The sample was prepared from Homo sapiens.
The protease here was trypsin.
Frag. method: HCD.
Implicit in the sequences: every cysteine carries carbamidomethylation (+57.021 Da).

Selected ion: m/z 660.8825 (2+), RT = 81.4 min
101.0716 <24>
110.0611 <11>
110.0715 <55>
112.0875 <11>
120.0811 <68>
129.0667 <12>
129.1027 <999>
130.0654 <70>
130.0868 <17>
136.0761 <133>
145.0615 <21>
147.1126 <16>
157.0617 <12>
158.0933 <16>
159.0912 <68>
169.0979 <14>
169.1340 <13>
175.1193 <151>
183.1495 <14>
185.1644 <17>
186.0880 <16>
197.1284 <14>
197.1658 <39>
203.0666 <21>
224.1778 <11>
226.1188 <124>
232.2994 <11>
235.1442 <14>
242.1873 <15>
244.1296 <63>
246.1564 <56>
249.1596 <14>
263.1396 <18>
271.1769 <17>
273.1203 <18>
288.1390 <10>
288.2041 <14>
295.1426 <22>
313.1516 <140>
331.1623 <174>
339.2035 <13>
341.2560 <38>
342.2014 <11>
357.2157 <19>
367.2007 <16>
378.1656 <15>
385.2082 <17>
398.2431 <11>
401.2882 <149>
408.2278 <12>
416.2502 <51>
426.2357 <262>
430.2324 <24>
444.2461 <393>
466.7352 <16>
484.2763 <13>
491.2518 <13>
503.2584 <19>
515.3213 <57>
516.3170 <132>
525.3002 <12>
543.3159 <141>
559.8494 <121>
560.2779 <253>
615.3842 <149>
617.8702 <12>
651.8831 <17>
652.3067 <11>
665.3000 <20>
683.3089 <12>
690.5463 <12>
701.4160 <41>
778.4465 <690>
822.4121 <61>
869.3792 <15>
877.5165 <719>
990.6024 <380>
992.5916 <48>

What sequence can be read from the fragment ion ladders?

The precursor sits at m/z 660.8825 with charge 2+, so the neutral mass is 1319.750 Da.

y ions: C-terminus first, starting mass water plus a proton (19.018):
y1 175.1193: +156.1015 = R
y2 288.2041: +113.0848 = L/I
y3 401.2882: +113.0841 = L/I
y4 516.3170: +115.0288 = D
y5 615.3842: +99.0672 = V
y6 778.4465: +163.0623 = Y
y7 877.5165: +99.0700 = V
y8 990.6024: +113.0859 = L/I
Step from the last y ion to MH+: 330.16 = a gap of unknown composition

b ladder, read from the N-terminal end, beginning with a proton (1.007):
b2 203.0666: +202.0593 = maybe A + M, or D + S; order not shown
b3 331.1623: +128.0957 = K
b4 444.2461: +113.0838 = L/I
b5 543.3159: +99.0698 = V

So far the sequence reads {202.0593}KLVYVDLLR, with masses in place of the unread parts. L is written for L/I.

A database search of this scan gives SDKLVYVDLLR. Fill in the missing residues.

The gap of 202.0593 is SD, calculated 202.059.
Peptide mass: 1319.745 Da (calculated).

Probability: 0.99
Annotation: imm. R-NH3 at 112.0875; imm. Y at 136.0761; y1-NH3 at 158.0933; y1 at 175.1193; b2 at 203.0666; internal VY-CO at 235.1442; internal KL at 242.1873; internal DK at 244.1296; internal VY at 263.1396; y2-NH3 at 271.1769; y2 at 288.2041; b3-H2O at 313.1516; b3 at 331.1623; internal KLV at 341.2560; internal DLL at 342.2014; internal DKL at 357.2157; internal YVD at 378.1656; y3 at 401.2882; a4 at 416.2502; b4-H2O at 426.2357; b4 at 444.2461; internal YVDL at 491.2518; a5 at 515.3213; y4 at 516.3170; b5-H2O at 525.3002; b5 at 543.3159; y9++ at 559.8494; y5 at 615.3842; y6 at 778.4465; y7 at 877.5165; y8 at 990.6024